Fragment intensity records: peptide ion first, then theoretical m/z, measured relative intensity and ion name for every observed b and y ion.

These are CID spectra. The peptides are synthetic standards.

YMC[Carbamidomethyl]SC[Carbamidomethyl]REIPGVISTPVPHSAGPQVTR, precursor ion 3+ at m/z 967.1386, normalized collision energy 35
375.235[20] y3
408.222[20] y8++
455.142[20] b3
476.752[60] y9++
494.178[10] b7++
503.294[10] y4
525.278[490] y10++
574.812[10] y11++
599.246[20] b9++
600.346[80] y5
623.339[230] y12++
627.757[40] b10++
657.368[190] y6
673.862[50] y13++
677.291[350] b11++
717.378[60] y14++
728.405[210] y7
733.833[90] b12++
773.920[90] y15++
777.349[30] b13++
815.437[450] y8
823.455[30] y16++
827.873[30] b14++
851.965[30] y17++
858.306[50] b6
876.399[30] b15++
900.492[390] y18++
925.934[70] b16++
952.496[230] y9
957.034[100] y19++
987.348[50] b7
1021.555[20] y20++
1042.989[40] b18++
1049.549[999] y10
1086.505[80] b19++
1099.606[20] y21++
1100.432[589] b8
1122.024[110] b20++
1148.617[70] y11
1150.535[60] b21++
1179.621[10] y22++
1197.485[20] b9
1199.061[20] b22++
1223.137[20] y23++
1245.670[809] y12
1254.506[60] b10
1263.090[20] b23++
1303.152[30] y24++
1312.625[50] b24++
1346.718[100] y13
1353.575[140] b11
1363.148[10] b25++
1433.750[120] y14
1466.659[120] b12
1546.834[30] y15
1553.691[40] b13
1654.739[120] b14
1850.860[130] b16

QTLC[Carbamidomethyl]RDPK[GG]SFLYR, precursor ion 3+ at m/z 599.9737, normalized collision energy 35
175.119[20] y1
230.114[20] b2
299.671[20] y4++
330.168[10] b5++
338.182[40] y2
343.198[50] b3
387.682[20] b6++
436.208[10] b7++
451.266[60] y3
464.256[10] y6++
503.228[90] b4
512.782[999] y7++
557.277[40] b8++
570.296[50] y8++
648.346[90] y9++
659.329[10] b5
674.327[20] b10++
685.367[180] y5
728.362[80] y10++
774.356[90] b6
784.904[240] y11++
812.401[30] b12++
835.428[20] y12++
871.409[40] b7
927.505[10] y6
1024.557[170] y7

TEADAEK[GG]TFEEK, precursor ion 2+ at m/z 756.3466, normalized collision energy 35
231.098[110] b2
276.155[120] y2
302.135[80] b3
405.198[90] y3
417.162[110] b4
448.230[10] y6++
488.199[50] b5
512.751[20] y7++
548.269[190] y8++
552.266[320] y4
554.251[10] b9++
605.783[100] y9++
617.241[90] b6
618.773[20] b10++
641.302[999] y10++
653.314[649] y5
705.823[60] y11++
859.379[220] b7
895.452[569] y6
960.427[120] b8
1024.495[460] y7
1095.532[420] y8
1107.495[120] b9
1210.559[290] y9
1236.538[170] b10
1281.596[330] y10
1365.580[100] b11

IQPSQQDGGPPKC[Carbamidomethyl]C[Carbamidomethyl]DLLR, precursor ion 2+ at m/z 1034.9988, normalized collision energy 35
401.287[30] y3
676.345[10] y5
797.379[20] b7
836.375[40] y6
911.422[10] b9
914.427[999] y16++
1061.523[20] y8
1158.576[90] y9
1215.597[20] y10
1272.619[190] y11
1387.646[30] y12
1515.704[20] y13
1668.710[30] b15
1827.848[30] y16

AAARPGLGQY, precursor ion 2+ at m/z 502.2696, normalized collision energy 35
182.081[100] y1
214.119[20] b3
310.140[20] y2
347.703[20] b8++
367.161[90] y3
370.220[460] b4
411.733[999] b9++
431.233[100] y8++
467.272[30] b5
480.245[20] y4
524.294[20] b6
634.320[460] y6
637.378[330] b7
694.399[80] b8
790.421[70] y7
822.458[270] b9
861.458[90] y8

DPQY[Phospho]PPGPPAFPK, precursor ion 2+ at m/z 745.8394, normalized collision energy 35
244.166[20] y2
341.146[20] b3
391.234[20] y3
405.729[60] y8++
454.255[30] y9++
584.175[649] b4
639.800[90] y11++
656.377[30] y6
681.228[30] b5
688.326[60] y12++
713.398[30] y7
810.451[40] y8
835.302[20] b7
907.504[999] y9
1100.445[20] b10
1150.533[60] y10
1247.513[40] b11

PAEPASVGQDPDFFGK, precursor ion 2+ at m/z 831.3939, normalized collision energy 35
298.140[190] b3
351.203[70] y3
395.193[20] b4
466.230[130] b5
498.271[160] y4
505.733[10] y9++
553.262[70] b6
555.267[10] y10++
598.783[10] y11++
613.298[30] y5
634.301[170] y12++
652.330[170] b7
682.828[719] y13++
709.352[50] b8
710.351[999] y6
747.349[170] y14++
782.868[40] y15++
825.378[20] y7
837.410[20] b9
952.437[599] b10
953.436[340] y8
1010.458[799] y9
1109.526[220] y10
1164.517[110] b12
1196.558[200] y11
1267.595[40] y12
1311.585[70] b13
1364.648[689] y13
1458.654[70] b14
1493.691[30] y14
1515.675[20] b15

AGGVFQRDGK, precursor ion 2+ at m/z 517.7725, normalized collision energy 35
186.087[110] b3
204.134[310] y2
285.156[70] b4
319.161[40] y3
375.698[120] y6++
416.209[20] b8++
425.233[90] y7++
432.224[40] b5
444.720[50] b9++
453.743[340] y8++
475.262[140] y4
482.254[200] y9++
560.283[20] b6
603.321[200] y5
716.384[70] b7
750.389[679] y6
831.411[999] b8
849.458[20] y7
888.432[110] b9
906.479[140] y8